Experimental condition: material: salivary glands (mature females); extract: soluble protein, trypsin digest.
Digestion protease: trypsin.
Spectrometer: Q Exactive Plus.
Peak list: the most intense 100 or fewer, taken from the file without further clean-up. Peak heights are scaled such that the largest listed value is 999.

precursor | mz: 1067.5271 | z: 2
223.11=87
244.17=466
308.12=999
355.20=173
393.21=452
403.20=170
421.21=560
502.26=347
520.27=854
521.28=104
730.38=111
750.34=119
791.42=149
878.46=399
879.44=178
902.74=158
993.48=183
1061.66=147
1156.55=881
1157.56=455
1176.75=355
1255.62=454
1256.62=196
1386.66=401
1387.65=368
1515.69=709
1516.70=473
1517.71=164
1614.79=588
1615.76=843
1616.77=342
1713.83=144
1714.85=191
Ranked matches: {"SYGLVVEMVYDSGTIFEPK": 0.99}
Mods: none
Formula: C98H148N20O31S
Monoisotopic mass: 2133.0340 Da
Mass error: +2.6 ppm
Intensity explained: 79%
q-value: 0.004
Precursor neutral mass: 2133.040 Da
Marked peaks: 223.11 [a2]; 244.17 [y2]; 308.12 [b3]; 355.20 [y3-H2O]; 393.21 [a4]; 403.20 [b4-H2O]; 421.21 [b4]; 502.26 [b5-H2O]; 520.27 [b5]; 521.28 [b5 M+1]; 730.38 [b7-H2O]; 791.42 [y7]; 878.46 [y8]; 879.44 [b8]; 993.48 [y9]; 1156.55 [y10]; 1157.56 [y10 M+1]; 1255.62 [y11]; 1256.62 [y11 M+1]; 1386.66 [y12]; 1515.69 [y13]; 1516.70 [y13 M+1]; 1517.71 [y13 M+2]; 1614.79 [b15]; 1713.83 [y15]